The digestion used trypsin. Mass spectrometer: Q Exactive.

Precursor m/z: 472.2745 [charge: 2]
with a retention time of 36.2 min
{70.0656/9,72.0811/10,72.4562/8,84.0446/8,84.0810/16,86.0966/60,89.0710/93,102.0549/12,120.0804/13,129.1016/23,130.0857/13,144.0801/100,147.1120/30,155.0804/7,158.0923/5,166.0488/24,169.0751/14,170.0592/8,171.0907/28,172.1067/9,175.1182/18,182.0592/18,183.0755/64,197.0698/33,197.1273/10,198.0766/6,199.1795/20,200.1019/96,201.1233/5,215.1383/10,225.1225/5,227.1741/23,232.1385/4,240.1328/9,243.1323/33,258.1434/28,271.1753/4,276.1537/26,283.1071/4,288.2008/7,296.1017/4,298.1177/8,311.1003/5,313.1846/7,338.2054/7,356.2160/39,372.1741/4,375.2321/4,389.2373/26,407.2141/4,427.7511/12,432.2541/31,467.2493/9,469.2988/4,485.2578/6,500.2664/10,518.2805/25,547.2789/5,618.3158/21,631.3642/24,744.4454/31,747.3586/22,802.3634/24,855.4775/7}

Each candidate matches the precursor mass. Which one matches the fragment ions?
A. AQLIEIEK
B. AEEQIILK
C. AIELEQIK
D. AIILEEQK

Candidate A. Match counts for b and y ions: 8 for A, 1 for B, 1 for C and 1 for D.

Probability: 99%
Annotation: 200.1019: b2; 183.0755: b2-NH3; 86.0966: immonium L/I; 356.2160: int. LIE; 744.4454: y6; 147.1120: y1; 258.1434: y2-H2O; 389.2373: y3; 276.1537: y2; 518.2805: y4; 631.3642: y5; 129.1016: y1-H2O; 84.0810: immonium K-NH3; 130.0857: y1-NH3; 427.7511: y7-H2O 2+; 102.0549: immonium E; 500.2664: y4-H2O; 172.1067: a2; 84.0446: immonium E-H2O; 313.1846: b3; 855.4775: y7-NH3; 338.2054: int. LIE-H2O; 485.2578: int. IEIE; 372.1741: int. EIE; 469.2988: int. LIEI